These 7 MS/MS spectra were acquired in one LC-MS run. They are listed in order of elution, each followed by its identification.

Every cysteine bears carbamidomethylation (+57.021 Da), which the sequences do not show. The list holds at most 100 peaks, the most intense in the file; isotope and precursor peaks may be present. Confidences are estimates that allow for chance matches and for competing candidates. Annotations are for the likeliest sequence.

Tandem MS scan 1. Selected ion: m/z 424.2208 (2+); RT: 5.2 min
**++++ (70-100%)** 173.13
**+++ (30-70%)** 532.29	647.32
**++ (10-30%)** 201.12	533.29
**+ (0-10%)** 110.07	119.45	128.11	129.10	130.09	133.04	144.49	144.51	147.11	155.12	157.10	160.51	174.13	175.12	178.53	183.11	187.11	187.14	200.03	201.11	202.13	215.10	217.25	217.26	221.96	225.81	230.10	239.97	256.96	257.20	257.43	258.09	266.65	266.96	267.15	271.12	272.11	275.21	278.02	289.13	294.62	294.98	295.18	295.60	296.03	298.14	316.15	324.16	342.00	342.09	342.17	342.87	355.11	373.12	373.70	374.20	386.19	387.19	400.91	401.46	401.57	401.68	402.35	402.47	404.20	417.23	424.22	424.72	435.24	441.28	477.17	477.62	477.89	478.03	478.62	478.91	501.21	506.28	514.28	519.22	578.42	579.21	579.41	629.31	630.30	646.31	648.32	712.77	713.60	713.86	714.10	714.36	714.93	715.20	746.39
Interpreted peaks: 147.11 [y1] | 275.21 [y2] | 435.24 [y3] | 532.29 [y4] | 266.65 [y4 2+] | 647.32 [y5] | 324.16 [y5 2+] | 746.39 [y6] | 373.70 [y6 2+] | 201.12 [b2] | 316.15 [b3] | 129.10 [y1-H2O] | 130.09 [y1-NH3] | 257.20 [y2-H2O] | 417.23 [y3-H2O] | 514.28 [y4-H2O] | 629.31 [y5-H2O] | 183.11 [b2-H2O] | 298.14 [b3-H2O] | 173.13 [a2] | 424.22 [precursor 2+] | 187.11 [VD-CO internal] | 215.10 [VD internal] | 230.10 [PC-CO internal] | 258.09 [PC internal] | 289.13 [CK internal] | 373.12 [DPC internal] | 386.19 [PCK internal] | 501.21 [DPCK internal] | 133.04 [Imm-C(cam)] | 174.13 [a2 M+1] | 202.13 [b2 M+1] | 267.15 [y4 2+ M+1] | 374.20 [y6 2+ M+1] | 387.19 [PCK internal M+1] | 424.72 [precursor 2+ M+1] | 533.29 [y4 M+1] | 648.32 [y5 M+1]
Matches:
* TVDPCKK	99%
Modified residues: only the fixed ones; Backbone bonds with an ion: 6 of 6; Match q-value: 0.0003; Protein's organism: Phaffia rhodozyma

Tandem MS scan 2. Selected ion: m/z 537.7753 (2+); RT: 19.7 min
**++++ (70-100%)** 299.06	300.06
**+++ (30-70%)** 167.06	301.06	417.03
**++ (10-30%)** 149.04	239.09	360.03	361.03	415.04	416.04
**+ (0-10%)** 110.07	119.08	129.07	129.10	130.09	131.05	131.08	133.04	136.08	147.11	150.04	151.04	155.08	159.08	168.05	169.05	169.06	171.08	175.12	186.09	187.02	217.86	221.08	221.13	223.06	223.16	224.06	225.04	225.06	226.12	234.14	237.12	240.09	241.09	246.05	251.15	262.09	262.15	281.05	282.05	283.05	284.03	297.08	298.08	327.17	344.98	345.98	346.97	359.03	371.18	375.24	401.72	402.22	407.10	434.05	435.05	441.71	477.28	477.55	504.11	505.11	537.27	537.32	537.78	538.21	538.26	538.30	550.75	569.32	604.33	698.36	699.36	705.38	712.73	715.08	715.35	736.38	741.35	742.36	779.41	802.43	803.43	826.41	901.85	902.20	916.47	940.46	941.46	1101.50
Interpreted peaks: 147.11 [y1] | 234.14 [y2] | 604.33 [y5] | 705.38 [y6] | 802.43 [y7] | 401.72 [y7 2+] | 916.47 [y8] | 159.08 [b2] | 129.10 [y1-H2O] | 130.09 [y1-NH3] | 131.08 [a2] | 537.78 [precursor 2+] | 402.22 [y7 2+ M+1] | 803.43 [y7 M+1]
Matches:
* SANPTQLESK	90%
Modified residues: none; Backbone bonds with an ion: 6 of 9; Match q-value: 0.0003; Protein's organism: Phaffia rhodozyma
Probable co-eluting peptide: SCYTCNQEGHISR (3+), giving 175.12 [y1] | 262.15 [y2] | 375.24 [y3] | 698.36 [y6] | 826.41 [y7] | 940.46 [y8]

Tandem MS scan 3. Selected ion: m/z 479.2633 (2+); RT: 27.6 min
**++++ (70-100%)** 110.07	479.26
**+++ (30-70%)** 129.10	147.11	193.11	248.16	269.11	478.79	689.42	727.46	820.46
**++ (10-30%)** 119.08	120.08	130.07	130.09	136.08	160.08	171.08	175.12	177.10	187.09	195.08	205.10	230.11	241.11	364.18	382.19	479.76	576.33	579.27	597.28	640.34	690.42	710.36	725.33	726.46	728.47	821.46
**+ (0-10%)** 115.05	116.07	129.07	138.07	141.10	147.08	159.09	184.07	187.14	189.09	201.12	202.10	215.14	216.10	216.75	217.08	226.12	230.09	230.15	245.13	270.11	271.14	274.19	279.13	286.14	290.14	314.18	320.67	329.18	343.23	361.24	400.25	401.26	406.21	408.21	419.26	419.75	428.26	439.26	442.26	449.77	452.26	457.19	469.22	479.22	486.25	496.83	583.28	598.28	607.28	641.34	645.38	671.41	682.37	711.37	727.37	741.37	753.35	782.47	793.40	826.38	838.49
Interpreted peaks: 147.11 [y1] | 248.16 [y2] | 361.24 [y3] | 576.33 [y5] | 689.42 [y6] | 820.46 [y7] | 269.11 [b2] | 382.19 [b3] | 469.22 [b4] | 597.28 [b5] | 710.36 [b6] | 406.21 [b7 2+] | 129.10 [y1-H2O] | 130.09 [y1-NH3] | 230.15 [y2-H2O] | 343.23 [y3-H2O] | 671.41 [y6-H2O] | 364.18 [b3-H2O] | 579.27 [b5-H2O] | 290.14 [b5-H2O 2+] | 793.40 [b7-H2O] | 241.11 [a2] | 682.37 [a6] | 479.26 [precursor 2+] | 187.14 [LT-CO internal] | 201.12 [LS internal] | 215.14 [LT internal] | 216.10 [SQ internal] | 245.13 [ML internal] | 329.18 [LSQ internal] | 442.26 [LSQL internal] | 110.07 [Imm-H] | 270.11 [b2 M+1] | 479.76 [precursor 2+ M+1] | 598.28 [b5 M+1] | 690.42 [y6 M+1] | 711.37 [b6 M+1] | 821.46 [y7 M+1]
Matches:
* HMLSQLTK	99%
Modified residues: none; Backbone bonds with an ion: 7 of 7; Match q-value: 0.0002; Protein's organism: Phaffia rhodozyma

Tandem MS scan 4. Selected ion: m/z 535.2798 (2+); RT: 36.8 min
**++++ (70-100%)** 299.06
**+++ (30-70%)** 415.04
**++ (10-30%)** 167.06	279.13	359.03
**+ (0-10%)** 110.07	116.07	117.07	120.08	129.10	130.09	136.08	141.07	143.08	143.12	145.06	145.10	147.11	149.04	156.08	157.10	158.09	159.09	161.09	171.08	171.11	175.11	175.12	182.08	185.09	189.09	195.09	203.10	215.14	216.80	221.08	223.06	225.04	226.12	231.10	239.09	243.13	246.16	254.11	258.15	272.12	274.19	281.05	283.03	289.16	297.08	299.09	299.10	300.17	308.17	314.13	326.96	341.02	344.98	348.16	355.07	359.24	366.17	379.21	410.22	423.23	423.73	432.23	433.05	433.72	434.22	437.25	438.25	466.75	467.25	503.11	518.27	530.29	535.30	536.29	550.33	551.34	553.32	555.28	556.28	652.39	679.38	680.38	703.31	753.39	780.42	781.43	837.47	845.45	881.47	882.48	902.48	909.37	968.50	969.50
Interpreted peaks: 175.12 [y1] | 274.19 [y2] | 437.25 [y3] | 550.33 [y4] | 679.38 [y5] | 780.42 [y6] | 881.47 [y7] | 968.50 [y8] | 189.09 [b2] | 158.09 [y1-NH3] | 432.23 [y7-H2O 2+] | 171.08 [b2-H2O] | 272.12 [b3-H2O] | 161.09 [a2] | 136.08 [Imm-Y] | 438.25 [y3 M+1] | 551.34 [y4 M+1] | 680.38 [y5 M+1] | 781.43 [y6 M+1] | 882.48 [y7 M+1] | 969.50 [y8 M+1]
Matches:
* TSTTELYVR	90%
Modified residues: none; Backbone bonds with an ion: 8 of 8; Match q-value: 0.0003; Protein's organism: Phaffia rhodozyma

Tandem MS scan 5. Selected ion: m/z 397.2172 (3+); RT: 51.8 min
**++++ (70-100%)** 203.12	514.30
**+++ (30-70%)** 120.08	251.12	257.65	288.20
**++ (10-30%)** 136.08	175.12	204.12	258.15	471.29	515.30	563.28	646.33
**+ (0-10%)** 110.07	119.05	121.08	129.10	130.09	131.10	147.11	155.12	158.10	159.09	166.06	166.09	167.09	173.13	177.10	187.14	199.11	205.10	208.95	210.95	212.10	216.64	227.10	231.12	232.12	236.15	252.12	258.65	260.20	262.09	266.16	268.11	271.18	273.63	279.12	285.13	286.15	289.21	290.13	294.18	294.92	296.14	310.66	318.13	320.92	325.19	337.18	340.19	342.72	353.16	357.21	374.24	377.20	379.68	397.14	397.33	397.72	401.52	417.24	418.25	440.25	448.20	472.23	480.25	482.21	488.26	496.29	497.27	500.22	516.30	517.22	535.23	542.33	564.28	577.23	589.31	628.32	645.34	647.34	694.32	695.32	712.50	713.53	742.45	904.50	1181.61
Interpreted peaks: 147.11 [y1] | 260.20 [y2] | 374.24 [y3] | 471.29 [y4] | 236.15 [y4 2+] | 542.33 [y5] | 742.45 [y7] | 440.25 [y8 2+] | 448.20 [b3] | 535.23 [b4] | 129.10 [y1-H2O] | 130.09 [y1-NH3] | 357.21 [y3-NH3] | 517.22 [b4-H2O] | 110.07 [Imm-H] | 120.08 [Imm-F] | 136.08 [Imm-Y] | 121.08 [Imm-F M+1]
Matches:
* YFHSLAPNLK	99%
Modified residues: none; Backbone bonds with an ion: 8 of 9; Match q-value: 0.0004; Protein's organism: Phaffia rhodozyma

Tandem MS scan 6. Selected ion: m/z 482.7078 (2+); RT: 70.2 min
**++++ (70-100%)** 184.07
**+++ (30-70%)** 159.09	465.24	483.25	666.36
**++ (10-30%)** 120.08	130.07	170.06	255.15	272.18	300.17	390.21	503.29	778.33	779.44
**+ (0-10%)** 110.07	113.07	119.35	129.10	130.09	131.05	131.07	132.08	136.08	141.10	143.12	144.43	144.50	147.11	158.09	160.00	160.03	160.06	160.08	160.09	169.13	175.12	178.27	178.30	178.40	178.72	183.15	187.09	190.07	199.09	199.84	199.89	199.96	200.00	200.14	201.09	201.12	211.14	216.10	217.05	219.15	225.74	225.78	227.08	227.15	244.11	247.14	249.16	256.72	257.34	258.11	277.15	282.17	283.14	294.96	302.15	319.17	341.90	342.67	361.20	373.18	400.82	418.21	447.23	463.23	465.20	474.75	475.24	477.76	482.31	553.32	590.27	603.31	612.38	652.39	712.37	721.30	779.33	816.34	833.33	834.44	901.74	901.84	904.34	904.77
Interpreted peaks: 175.12 [y1] | 361.20 [y2] | 475.24 [y3] | 590.27 [y4] | 721.30 [y5] | 778.33 [y6] | 244.11 [b2] | 158.09 [y1-NH3] | 159.09 [Imm-W] | 779.33 [y6 M+1]
Matches:
* WGMDNWR	90%
Modified residues: none; Backbone bonds with an ion: 6 of 6; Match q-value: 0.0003; Protein's organism: Phaffia rhodozyma
Probable co-eluting peptide: WLYLAGSR (2+), giving 300.17 [b2] | 319.17 [y3] | 390.21 [y4] | 463.23 [b3] | 503.29 [y5] | 666.36 [y6] | 779.44 [y7]

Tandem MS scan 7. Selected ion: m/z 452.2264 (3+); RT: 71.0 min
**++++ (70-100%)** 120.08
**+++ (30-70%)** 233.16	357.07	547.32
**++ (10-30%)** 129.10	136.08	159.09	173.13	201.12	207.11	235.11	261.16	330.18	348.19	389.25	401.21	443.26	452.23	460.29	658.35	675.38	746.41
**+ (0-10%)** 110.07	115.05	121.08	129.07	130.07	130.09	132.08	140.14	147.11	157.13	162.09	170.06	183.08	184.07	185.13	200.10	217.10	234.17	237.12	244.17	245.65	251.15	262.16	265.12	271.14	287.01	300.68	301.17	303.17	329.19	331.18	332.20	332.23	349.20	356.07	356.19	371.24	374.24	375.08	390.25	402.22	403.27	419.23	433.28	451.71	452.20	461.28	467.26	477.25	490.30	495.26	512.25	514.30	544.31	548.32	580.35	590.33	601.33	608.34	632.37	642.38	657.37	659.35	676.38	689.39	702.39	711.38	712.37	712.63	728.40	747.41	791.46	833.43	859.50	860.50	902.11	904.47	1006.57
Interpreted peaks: 147.11 [y1] | 702.39 [y6] | 833.43 [y7] | 904.47 [y8] | 129.10 [y1-H2O] | 130.09 [y1-NH3] | 201.12 [y2-NH3] | 452.23 [precursor 3+] | 110.07 [Imm-H] | 136.08 [Imm-Y] | 159.09 [Imm-W]
Matches:
* WTYAMAYHLAK	90%
Modified residues: none; Backbone bonds with an ion: 4 of 10; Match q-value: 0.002; Protein's organism: Phaffia rhodozyma

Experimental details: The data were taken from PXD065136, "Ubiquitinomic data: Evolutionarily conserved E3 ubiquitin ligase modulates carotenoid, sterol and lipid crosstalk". Derived from Phaffia rhodozyma. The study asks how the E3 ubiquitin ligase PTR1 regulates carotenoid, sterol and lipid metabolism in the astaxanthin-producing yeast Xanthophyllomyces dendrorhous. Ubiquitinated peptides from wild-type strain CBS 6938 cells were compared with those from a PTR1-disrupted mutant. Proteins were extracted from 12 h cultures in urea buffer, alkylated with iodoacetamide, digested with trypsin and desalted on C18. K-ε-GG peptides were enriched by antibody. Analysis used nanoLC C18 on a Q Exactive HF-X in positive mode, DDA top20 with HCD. Conditions of this sample: strain: CBS 6938; material: cells; time: 12 h culture; extract: K-ε-GG ubiquitin remnant peptide enrichment. Cleavage enzyme: trypsin. MS2 spectra: HCD, acquired on Q Exactive HF-X.